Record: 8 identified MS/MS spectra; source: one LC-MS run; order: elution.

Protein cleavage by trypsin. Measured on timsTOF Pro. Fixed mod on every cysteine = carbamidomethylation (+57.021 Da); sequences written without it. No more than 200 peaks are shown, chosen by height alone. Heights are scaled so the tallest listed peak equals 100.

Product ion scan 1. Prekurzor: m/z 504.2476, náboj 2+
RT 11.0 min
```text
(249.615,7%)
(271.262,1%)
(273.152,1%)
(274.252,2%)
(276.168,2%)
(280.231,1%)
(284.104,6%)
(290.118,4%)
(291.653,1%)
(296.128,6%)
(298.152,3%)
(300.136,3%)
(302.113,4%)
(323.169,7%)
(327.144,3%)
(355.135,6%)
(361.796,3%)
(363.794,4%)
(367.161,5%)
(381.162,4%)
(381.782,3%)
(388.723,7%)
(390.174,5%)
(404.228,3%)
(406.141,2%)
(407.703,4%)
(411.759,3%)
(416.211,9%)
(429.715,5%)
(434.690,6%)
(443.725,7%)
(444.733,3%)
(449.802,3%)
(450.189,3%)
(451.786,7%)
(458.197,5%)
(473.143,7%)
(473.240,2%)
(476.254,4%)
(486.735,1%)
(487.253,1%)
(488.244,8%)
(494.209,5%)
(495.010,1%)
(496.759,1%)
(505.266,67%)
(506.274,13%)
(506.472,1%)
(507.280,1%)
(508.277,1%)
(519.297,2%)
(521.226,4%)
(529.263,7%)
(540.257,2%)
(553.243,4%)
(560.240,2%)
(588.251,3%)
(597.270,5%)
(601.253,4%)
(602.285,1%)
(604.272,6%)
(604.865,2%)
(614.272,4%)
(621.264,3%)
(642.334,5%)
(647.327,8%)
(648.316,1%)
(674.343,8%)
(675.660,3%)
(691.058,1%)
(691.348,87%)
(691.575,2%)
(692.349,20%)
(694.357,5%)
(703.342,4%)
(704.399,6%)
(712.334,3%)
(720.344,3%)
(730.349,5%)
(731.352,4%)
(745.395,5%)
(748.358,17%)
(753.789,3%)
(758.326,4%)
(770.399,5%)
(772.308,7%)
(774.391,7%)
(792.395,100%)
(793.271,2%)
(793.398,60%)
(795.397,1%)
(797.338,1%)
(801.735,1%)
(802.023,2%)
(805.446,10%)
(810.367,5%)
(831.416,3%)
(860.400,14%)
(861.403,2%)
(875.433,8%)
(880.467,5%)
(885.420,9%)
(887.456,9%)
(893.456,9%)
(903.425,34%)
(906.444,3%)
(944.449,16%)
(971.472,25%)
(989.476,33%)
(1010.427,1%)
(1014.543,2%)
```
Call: NTTWTQTR 0.95
Modified residues: none | Monoisotopic mass: 1006.4832 Da
Peak assignments: y2 at 276.168, y3 at 404.228, y5 at 691.348, y6 at 792.395, y7 at 893.456, b5 at 604.272, y4-NH3 at 488.244, y6-H2O at 774.391, y7-H2O at 875.433, y5 M+1 at 692.349, y6 M+1 at 793.398

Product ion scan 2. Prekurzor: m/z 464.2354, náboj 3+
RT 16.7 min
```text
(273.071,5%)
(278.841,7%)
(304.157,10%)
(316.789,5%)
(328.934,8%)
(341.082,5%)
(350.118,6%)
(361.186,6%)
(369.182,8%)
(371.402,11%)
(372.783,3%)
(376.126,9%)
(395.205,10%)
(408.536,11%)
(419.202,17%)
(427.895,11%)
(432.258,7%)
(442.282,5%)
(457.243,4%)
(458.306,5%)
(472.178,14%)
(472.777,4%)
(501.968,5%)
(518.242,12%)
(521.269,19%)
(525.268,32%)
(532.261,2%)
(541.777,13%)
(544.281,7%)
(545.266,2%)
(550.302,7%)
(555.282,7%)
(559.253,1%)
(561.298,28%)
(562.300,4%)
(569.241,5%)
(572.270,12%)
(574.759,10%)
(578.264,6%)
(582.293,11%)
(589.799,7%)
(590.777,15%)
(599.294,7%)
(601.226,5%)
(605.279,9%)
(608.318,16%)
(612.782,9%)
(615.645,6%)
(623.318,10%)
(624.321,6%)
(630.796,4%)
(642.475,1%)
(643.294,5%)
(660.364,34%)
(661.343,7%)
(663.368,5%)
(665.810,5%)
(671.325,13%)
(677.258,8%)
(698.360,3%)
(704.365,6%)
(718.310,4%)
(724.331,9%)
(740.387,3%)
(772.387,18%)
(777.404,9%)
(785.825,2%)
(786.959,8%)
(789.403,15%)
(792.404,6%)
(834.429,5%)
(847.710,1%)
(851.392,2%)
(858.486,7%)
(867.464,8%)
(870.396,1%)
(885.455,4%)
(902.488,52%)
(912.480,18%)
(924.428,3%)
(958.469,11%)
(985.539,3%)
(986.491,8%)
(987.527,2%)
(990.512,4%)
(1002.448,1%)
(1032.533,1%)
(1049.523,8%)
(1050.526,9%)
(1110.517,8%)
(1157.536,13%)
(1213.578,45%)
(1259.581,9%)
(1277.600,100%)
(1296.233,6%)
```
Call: INNM(+15.99)LEVEREK 0.99
Modified residues: oxidation on M4 | Monoisotopic mass: 1389.6922 Da
Peak assignments: y3 at 432.258, y4 at 561.298, y5 at 660.364, y6 at 789.403, y6++ at 395.205, y7 at 902.488, y8 at 1049.523, y8++ at 525.268, y9++ at 582.293, y10 at 1277.600, y4-NH3 at 544.281, y6-NH3 at 772.387, y7-NH3 at 885.455, y10-H2O at 1259.581, y10-NH3++ at 630.796, b4-NH3 at 472.178, int NNM(+15.99) at 376.126, y4 M+1 at 562.300, y8 M+1 at 1050.526

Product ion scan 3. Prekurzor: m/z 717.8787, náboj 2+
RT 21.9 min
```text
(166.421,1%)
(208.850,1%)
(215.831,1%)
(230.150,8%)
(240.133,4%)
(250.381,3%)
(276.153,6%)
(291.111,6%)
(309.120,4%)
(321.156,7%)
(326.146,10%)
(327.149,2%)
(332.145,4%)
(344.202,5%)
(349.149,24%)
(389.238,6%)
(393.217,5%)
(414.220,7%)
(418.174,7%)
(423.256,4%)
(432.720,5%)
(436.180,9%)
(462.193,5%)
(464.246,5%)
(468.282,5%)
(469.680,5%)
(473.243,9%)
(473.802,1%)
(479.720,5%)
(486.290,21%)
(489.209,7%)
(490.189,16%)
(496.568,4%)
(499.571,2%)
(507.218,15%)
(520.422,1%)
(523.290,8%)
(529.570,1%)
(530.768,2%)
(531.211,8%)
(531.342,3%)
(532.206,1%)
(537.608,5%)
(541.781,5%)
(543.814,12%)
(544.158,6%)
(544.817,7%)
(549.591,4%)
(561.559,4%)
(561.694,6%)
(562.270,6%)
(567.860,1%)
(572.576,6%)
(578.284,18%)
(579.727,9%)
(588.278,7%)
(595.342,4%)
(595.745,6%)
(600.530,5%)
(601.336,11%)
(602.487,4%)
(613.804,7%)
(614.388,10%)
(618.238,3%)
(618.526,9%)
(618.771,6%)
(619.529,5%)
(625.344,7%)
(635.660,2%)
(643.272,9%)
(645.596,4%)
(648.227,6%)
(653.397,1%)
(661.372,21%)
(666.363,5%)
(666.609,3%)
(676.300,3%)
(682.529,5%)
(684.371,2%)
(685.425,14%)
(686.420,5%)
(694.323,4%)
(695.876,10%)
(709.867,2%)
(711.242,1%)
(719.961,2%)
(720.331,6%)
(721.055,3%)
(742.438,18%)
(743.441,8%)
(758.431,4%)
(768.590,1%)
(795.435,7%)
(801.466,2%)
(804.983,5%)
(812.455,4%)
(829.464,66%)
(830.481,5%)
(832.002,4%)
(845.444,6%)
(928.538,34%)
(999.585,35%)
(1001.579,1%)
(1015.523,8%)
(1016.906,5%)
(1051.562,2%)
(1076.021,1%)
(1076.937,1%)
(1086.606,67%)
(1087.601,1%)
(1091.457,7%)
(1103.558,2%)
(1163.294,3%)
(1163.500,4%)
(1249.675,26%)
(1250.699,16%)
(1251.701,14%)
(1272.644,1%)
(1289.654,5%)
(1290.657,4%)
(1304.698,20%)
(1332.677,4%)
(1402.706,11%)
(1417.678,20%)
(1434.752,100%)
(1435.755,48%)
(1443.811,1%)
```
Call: NAYSAVSGAKPIEK 0.99
Modified residues: none | Monoisotopic mass: 1433.7514 Da
Peak assignments: y2 at 276.153, y3 at 389.238, y4 at 486.290, y5 at 614.388, y6 at 685.425, y7 at 742.438, y8 at 829.464, y9 at 928.538, y10 at 999.585, y11 at 1086.606, y11++ at 543.814, y12 at 1249.675, y12++ at 625.344, b3 at 349.149, b4 at 436.180, b5 at 507.218, y4-H2O at 468.282, y8-NH3 at 812.455, b4-H2O at 418.174, b5-H2O at 489.209, b5-NH3 at 490.189, b6-H2O at 588.278, b7-NH3 at 676.300, a3 at 321.156, parent at 1434.752, y7 M+1 at 743.441, y11 M+1 at 1087.601, parent M+1 at 1435.755

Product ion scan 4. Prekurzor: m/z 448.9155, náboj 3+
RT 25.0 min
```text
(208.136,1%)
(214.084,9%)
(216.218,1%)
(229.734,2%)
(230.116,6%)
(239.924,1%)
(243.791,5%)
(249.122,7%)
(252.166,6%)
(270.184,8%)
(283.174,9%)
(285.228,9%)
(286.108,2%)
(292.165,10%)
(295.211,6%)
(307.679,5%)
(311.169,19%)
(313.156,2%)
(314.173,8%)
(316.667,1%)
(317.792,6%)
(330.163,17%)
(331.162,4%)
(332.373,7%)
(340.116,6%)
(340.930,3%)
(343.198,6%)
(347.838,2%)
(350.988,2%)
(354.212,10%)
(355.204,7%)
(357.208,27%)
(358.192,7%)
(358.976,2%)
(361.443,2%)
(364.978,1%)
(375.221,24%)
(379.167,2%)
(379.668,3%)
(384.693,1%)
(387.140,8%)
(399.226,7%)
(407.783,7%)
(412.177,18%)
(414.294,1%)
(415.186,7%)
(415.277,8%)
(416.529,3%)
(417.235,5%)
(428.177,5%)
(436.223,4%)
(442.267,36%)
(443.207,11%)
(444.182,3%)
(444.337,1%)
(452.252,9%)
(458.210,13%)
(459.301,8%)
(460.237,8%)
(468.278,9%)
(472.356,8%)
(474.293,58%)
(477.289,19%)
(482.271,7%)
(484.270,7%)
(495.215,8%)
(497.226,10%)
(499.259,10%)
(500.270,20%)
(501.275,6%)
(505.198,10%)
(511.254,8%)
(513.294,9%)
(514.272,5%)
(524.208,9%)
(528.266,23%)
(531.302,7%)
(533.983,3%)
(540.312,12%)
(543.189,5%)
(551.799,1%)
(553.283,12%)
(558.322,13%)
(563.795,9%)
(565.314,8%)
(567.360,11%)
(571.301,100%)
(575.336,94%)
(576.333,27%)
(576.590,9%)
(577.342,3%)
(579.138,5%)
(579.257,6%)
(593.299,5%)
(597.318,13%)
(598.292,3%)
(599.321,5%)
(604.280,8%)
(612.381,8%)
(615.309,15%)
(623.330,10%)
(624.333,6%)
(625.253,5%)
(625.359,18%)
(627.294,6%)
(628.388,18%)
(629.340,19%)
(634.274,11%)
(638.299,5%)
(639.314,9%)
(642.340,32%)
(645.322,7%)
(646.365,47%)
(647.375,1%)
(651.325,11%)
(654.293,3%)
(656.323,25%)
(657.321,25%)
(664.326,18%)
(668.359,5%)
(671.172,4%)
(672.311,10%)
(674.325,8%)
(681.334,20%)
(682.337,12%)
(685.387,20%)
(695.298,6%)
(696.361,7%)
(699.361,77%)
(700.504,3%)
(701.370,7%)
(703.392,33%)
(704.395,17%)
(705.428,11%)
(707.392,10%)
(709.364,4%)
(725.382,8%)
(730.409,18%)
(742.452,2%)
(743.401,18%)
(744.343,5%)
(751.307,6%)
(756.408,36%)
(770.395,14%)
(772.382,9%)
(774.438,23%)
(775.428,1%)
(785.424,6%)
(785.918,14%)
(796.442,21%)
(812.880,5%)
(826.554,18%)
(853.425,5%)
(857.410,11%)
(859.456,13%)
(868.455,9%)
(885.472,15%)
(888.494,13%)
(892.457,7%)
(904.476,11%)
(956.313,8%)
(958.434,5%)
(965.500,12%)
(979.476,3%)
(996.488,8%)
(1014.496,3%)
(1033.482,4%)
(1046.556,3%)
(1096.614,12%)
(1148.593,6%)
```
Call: KALEEAGASVELK 0.90
Modified residues: none | Monoisotopic mass: 1343.7296 Da
Peak assignments: y5 at 575.336, y6 at 646.365, y7 at 703.392, y8 at 774.438, b4 at 442.267, b5 at 571.301, b6 at 642.340, b7 at 699.361, b8 at 770.395, y6-NH3 at 629.340, y7-H2O at 685.387, y7-H2O++ at 343.198, y8-H2O at 756.408, y9-H2O at 885.472, y10-H2O at 1014.496, b3-H2O at 295.211, b5-H2O at 553.283, b6-NH3++ at 313.156, a3 at 285.228, int ALEE at 443.207, y7 M+1 at 704.395

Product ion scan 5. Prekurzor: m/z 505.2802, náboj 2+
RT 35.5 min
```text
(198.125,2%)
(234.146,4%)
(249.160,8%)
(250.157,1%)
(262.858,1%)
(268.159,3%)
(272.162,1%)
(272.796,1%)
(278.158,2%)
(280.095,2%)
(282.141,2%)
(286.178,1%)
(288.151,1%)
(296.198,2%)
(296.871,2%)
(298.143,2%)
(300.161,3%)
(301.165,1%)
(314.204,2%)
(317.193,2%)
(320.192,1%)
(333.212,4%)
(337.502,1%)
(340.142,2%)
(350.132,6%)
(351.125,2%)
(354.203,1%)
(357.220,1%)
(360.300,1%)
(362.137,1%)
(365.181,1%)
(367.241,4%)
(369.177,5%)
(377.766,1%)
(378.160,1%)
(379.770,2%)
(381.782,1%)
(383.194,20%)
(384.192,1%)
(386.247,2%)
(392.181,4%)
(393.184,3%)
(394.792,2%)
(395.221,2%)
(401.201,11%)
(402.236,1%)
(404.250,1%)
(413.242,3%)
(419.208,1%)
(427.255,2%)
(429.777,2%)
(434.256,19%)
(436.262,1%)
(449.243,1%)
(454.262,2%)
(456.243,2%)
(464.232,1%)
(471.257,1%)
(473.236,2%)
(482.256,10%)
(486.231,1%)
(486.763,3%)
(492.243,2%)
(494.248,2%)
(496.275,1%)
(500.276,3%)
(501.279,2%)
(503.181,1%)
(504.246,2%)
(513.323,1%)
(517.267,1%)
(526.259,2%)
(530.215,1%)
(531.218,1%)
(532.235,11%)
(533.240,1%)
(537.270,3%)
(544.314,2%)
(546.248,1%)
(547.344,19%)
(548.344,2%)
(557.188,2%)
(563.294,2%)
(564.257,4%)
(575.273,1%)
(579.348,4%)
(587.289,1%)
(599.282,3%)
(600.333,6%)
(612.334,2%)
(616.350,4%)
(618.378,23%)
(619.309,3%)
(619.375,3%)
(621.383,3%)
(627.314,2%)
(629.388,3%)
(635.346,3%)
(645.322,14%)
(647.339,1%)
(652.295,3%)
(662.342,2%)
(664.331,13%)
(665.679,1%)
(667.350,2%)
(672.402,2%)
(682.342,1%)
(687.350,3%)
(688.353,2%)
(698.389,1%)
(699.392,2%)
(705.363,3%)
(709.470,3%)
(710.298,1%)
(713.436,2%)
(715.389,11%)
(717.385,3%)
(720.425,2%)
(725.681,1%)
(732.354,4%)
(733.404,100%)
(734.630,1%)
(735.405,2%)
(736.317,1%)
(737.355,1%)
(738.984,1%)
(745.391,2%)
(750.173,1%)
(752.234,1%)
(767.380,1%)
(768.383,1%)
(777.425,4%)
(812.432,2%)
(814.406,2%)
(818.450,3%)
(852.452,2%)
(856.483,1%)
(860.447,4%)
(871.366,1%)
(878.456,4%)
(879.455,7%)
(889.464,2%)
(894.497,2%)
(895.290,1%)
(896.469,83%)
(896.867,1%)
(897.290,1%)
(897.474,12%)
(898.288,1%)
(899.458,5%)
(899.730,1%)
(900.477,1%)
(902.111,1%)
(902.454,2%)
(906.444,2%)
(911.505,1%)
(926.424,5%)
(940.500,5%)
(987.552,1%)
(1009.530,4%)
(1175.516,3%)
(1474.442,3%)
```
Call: IYDALTVSK 0.99
Modified residues: none | Monoisotopic mass: 1008.5492 Da
Peak assignments: y2 at 234.146, y3 at 333.212, y4 at 434.256, y5 at 547.344, y6 at 618.378, y7 at 733.404, y8 at 896.469, b3 at 392.181, y7-H2O at 715.389, y8-H2O at 878.456, y8-NH3 at 879.455, a2 at 249.160, parent-H2O++ at 496.275, int LTV-H2O at 296.198, int LTV at 314.204, int YDA at 350.132, int DALT at 401.201, y5 M+1 at 548.344, y8 M+1 at 897.474

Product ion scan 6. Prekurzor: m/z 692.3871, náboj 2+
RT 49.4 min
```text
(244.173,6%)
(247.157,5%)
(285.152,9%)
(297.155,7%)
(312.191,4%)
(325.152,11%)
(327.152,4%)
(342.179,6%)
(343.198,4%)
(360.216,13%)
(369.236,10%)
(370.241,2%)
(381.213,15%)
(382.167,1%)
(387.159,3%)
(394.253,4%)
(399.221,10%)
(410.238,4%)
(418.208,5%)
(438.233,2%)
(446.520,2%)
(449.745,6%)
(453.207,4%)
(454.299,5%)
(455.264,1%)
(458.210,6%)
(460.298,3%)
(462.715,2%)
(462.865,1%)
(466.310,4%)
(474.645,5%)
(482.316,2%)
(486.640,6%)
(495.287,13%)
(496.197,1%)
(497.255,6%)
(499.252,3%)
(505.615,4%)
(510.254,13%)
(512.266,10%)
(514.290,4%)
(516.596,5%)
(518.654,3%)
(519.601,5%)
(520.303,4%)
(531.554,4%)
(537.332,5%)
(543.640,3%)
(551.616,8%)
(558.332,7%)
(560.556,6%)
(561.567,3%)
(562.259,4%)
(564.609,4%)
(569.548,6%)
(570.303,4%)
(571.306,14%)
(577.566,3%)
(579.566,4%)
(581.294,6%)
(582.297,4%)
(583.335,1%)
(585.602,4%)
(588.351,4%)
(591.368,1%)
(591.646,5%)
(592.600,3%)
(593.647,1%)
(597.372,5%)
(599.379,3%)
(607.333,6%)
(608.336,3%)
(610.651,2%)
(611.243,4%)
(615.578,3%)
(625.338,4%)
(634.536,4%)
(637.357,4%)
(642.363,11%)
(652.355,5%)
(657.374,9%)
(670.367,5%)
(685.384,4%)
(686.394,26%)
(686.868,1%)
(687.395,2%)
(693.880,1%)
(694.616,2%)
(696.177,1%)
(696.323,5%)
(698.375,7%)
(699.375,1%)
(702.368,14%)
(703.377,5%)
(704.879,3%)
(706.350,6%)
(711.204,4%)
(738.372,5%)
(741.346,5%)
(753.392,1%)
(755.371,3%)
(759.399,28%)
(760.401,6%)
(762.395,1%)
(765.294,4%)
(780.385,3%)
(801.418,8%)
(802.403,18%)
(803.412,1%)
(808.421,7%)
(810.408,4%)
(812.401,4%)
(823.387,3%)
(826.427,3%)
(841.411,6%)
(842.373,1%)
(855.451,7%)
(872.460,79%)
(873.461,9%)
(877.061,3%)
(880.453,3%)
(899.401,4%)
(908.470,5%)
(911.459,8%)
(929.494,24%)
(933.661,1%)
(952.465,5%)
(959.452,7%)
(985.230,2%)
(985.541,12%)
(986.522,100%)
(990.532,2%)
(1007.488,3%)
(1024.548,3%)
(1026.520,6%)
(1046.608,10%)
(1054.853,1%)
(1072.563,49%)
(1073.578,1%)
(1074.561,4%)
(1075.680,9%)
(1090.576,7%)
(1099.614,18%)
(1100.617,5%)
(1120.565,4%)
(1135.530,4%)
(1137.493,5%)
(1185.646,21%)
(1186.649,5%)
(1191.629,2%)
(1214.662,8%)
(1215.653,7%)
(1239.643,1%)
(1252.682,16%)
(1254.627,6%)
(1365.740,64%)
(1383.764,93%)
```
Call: TPLSIADQAQLAR 0.99
Modified residues: none | Monoisotopic mass: 1382.7518 Da
Peak assignments: y5 at 558.332, y6 at 686.394, y7 at 801.418, y8 at 872.460, y9 at 985.541, y10 at 1072.563, y11 at 1185.646, b3 at 312.191, b4 at 399.221, b6 at 583.335, b7 at 698.375, b8 at 826.427, b4-H2O at 381.213, b8-H2O at 808.421, b9-NH3 at 880.453, b12-H2O at 1191.629, y6 M+1 at 687.395, b7 M+1 at 699.375, y8 M+1 at 873.461, y11 M+1 at 1186.649

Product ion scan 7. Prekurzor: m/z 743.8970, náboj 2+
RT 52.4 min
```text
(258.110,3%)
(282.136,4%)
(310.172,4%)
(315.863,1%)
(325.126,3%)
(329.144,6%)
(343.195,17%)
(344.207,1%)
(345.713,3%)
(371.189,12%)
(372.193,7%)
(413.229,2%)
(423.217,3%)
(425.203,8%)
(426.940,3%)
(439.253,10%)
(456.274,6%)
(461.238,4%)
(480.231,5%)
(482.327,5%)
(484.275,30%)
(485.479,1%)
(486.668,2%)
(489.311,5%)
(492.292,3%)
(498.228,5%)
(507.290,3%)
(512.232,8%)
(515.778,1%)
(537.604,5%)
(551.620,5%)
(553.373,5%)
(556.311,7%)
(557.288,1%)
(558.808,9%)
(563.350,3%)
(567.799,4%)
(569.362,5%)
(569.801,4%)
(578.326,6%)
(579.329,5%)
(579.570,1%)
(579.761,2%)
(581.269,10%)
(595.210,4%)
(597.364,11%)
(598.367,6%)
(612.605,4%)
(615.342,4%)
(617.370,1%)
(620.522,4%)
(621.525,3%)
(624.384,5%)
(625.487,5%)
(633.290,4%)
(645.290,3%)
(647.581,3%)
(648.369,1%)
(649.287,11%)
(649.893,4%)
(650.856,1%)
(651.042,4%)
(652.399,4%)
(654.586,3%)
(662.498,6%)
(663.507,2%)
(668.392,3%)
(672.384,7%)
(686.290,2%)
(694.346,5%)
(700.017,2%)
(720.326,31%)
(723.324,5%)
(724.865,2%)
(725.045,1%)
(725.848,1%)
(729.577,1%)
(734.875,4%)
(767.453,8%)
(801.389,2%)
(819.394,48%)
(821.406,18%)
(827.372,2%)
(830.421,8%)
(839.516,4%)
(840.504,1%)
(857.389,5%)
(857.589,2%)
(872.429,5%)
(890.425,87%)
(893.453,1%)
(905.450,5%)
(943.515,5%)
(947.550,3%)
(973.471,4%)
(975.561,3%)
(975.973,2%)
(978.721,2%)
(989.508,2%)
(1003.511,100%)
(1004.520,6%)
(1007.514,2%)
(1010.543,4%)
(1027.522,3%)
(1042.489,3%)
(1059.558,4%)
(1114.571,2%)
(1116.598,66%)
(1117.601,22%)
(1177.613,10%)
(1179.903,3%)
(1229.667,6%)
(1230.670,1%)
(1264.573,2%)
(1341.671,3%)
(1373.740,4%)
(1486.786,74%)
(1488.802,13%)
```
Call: ADAIILAVAHSDYK 0.99
Modified residues: none | Monoisotopic mass: 1485.7827 Da
Peak assignments: y2 at 310.172, y3 at 425.203, y4 at 512.232, y5 at 649.287, y6 at 720.326, y7 at 819.394, y8 at 890.425, y9 at 1003.511, y10 at 1116.598, y10++ at 558.808, y11 at 1229.667, y11++ at 615.342, y12++ at 650.856, b3 at 258.110, b4 at 371.189, b5 at 484.275, b6 at 597.364, b7 at 668.392, b8 at 767.453, b10 at 975.561, b12 at 1177.613, y7-H2O at 801.389, y8-H2O at 872.429, a4 at 343.195, a6 at 569.362, parent-H2O++ at 734.875, parent at 1486.786, b6 M+1 at 598.367, y9 M+1 at 1004.520, y10 M+1 at 1117.601, y11 M+1 at 1230.670

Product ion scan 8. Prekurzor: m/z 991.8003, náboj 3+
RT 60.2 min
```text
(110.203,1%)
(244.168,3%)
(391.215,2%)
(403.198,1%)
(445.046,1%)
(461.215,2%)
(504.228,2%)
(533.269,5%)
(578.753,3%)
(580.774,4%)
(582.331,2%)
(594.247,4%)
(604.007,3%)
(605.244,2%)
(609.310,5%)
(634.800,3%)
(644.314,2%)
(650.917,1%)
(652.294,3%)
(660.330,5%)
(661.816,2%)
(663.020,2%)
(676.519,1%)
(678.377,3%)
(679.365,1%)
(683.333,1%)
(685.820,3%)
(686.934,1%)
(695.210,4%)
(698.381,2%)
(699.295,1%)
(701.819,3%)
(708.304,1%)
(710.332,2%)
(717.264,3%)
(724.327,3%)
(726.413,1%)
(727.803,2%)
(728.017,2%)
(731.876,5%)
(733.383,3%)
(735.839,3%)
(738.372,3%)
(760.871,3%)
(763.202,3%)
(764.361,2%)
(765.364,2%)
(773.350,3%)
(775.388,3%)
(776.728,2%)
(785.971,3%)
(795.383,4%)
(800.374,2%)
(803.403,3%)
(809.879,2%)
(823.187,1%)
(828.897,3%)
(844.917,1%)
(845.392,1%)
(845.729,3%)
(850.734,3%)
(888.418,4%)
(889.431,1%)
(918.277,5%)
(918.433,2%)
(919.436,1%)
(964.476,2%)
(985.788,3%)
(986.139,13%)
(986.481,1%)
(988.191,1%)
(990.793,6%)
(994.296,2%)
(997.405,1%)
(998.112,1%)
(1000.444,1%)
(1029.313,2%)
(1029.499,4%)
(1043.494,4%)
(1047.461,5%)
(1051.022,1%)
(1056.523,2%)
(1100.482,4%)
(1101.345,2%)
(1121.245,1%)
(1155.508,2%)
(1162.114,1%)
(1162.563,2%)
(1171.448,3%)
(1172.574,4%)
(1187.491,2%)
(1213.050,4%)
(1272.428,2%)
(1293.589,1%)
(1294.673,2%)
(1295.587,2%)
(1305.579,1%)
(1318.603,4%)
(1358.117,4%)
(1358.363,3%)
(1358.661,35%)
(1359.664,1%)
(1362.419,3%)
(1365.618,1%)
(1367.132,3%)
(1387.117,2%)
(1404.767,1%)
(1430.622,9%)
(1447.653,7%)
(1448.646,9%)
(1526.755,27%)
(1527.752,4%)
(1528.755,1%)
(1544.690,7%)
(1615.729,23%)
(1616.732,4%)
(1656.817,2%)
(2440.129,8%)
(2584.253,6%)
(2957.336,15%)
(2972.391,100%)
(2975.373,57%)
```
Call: FLENRNNPDAFEPAPTLEDAQAM(+15.99)AAPK 0.90
Modified residues: oxidation on M23 | Monoisotopic mass: 2972.3974 Da
Peak assignments: y2 at 244.168, y5 at 533.269, y8 at 803.403, y9 at 918.433, y10 at 1047.461, y11++ at 580.774, y13 at 1358.661, y15 at 1526.755, y20++ at 1043.494, y24 at 2584.253, b5 at 660.330, b7 at 888.418, b9 at 1100.482, b11 at 1318.603, b12 at 1447.653, b12++ at 724.327, b13 at 1544.690, b14 at 1615.729, b25++ at 1365.618, b12-NH3 at 1430.622, b13-NH3++ at 764.361, parent-H2O+++ at 985.788, parent-NH3+++ at 986.139, y9 M+1 at 919.436, parent-NH3+++ M+1 at 986.481, y13 M+1 at 1359.664, b12 M+1 at 1448.646, y15 M+1 at 1527.752, y15 M+2 at 1528.755, b14 M+1 at 1616.732